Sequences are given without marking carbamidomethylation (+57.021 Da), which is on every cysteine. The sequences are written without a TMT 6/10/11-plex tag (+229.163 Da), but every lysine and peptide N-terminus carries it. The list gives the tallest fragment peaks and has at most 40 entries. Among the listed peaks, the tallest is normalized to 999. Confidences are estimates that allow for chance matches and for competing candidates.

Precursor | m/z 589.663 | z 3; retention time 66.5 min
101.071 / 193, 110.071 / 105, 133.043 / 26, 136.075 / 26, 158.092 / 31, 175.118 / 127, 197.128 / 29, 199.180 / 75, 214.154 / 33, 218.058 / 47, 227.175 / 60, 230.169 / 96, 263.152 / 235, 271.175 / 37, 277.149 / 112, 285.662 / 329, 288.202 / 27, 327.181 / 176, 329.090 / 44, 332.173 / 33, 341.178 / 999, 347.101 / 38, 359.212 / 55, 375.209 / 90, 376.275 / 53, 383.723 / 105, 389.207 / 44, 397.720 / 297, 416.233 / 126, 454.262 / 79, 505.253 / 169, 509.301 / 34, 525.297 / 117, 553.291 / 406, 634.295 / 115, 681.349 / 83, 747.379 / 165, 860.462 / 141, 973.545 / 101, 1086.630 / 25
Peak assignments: 175.118 (y1 +R), 288.202 (y2 +I), 505.253 (y4 +GC), 634.295 (y5 +E), 747.379 (y6 +L), 860.462 (y7 +L), 973.545 (y8 +L), 1086.630 (y9 +L), 359.212 (b1 +E), 416.233 (b2 +G), 553.291 (b3 +H), 277.149 (b3++), 681.349 (b4 +Q), 341.178 (b4++), 397.720 (b5++ +L), 454.262 (b6++ +L), 158.092 (y1-NH3), 271.175 (y2-NH3), 332.173 (b4-H2O++), 389.207 (b5-NH3++), 525.297 (a3), 199.180 (internal LL-CO), 218.058 (internal GC), 227.175 (internal LL), 329.090 (internal EGC-H2O), 347.101 (internal EGC), 101.071 (imm Q), 110.071 (imm H), 133.043 (imm C(cam)), 230.169 (tag ion)
Matches: {"EGHQLLLLEGCIR": "99%"}
Share of listed intensity explained: 78% | Cleavages seen: 11 of 12 | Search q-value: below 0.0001

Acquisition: Sampled organism(s): Mus musculus. Recorded for this sample: material: CD4+ T cell blasts; extract: streptavidin affinity purification; mixed: p110δ-AviTag vs control pull-down, unstimulated vs TCR-stimulated. Peptides were produced with trypsin as the protease. Instrument used: Q Exactive Plus. Fragmentation used: HCD.